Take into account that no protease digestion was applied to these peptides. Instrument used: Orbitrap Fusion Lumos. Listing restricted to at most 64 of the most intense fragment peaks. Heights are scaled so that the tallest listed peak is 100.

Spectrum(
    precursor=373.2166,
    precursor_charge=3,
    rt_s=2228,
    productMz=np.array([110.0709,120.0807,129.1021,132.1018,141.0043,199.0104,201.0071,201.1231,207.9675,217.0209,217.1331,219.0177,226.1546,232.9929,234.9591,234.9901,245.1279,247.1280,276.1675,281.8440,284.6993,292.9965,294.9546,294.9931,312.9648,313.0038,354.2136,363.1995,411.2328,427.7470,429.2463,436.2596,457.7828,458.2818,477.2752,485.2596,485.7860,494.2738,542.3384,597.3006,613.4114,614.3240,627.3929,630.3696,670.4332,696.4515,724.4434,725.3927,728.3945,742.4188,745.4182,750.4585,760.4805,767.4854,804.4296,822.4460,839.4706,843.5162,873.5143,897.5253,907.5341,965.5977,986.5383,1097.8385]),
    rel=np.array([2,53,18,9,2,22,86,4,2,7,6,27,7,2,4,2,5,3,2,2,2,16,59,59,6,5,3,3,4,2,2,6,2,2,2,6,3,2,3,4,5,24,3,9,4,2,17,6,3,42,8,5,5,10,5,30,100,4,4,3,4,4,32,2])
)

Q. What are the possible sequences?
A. FPKTRIQDL (confidence 0.99)

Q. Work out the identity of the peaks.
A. 120.0807 -> immonium F | 986.5383 -> b8 | 132.1018 -> y1 | 630.3696 -> b5 | 745.4182 -> y6 | 485.2596 -> b8-17^2 | 436.2596 -> b7^2 | 217.1331 -> a2 | 245.1279 -> b2 | 873.5143 -> y7 | 485.7860 -> y8^2 | 247.1280 -> y2 | 728.3945 -> y6-17 | 427.7470 -> b7-17^2 | 477.2752 -> y8-17^2

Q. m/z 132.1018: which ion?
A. The m/z 132.1018 peak is y1, meaning the last residue (L), charge 1+.

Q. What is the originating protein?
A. Serglycin (SRGN, P10124), residues 75 to 83.

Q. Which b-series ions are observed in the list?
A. b2, b5, b7 and b8.